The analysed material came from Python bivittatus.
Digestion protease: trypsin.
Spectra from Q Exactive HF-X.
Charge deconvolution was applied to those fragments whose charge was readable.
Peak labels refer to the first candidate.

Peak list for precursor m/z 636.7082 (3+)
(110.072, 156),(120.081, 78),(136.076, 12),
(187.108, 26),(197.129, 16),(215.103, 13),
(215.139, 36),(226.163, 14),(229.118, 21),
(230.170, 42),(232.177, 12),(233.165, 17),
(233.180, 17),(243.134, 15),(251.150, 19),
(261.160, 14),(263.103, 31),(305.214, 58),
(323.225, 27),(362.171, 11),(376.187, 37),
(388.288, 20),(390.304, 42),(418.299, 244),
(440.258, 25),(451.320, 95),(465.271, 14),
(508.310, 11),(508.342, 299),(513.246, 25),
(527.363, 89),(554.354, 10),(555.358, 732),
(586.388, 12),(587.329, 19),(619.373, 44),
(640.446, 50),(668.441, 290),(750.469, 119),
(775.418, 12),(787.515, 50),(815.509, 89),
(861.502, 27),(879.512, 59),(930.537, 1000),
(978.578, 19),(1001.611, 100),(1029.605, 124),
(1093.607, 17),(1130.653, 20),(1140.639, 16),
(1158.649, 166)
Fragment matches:
imm. H 110.072
imm. F 120.081
internal DV-CO 187.108
internal DV 215.103
internal EL-CO 215.139
y_1(2+) 226.163
internal VE 229.118
internal LF-CO 233.165
internal EL 243.134
internal HL 251.150
internal LF 261.160
internal FD 263.103
cleaved tag 305.214
internal FDV 362.171
internal LFD 376.187
a_1 390.304
b_1 418.299
y_5(2+) 440.258
y_1 451.320
y_2 508.342
internal HLFD 513.246
a_2 527.363
b_2 555.358
y_3-H2O 619.373
a_3 640.446
b_3 668.441
y_4 750.469
a_4 787.515
b_4 815.509
y_5-H2O 861.502
y_5 879.512
b_5 930.537
y_6 978.578
a_6 1001.611
b_6 1029.605
y_7 1093.607
a_7 1130.653
b_7-H2O 1140.639
b_7 1158.649
Leading candidate: [TMTpro]-IHLFDVELEGK[TMTpro]
Estimated probability: 99%
Theoretical neutral mass: 1907.1013 Da
Explained intensity: 95%
Bond coverage: 9 of 10
Species: Python bivittatus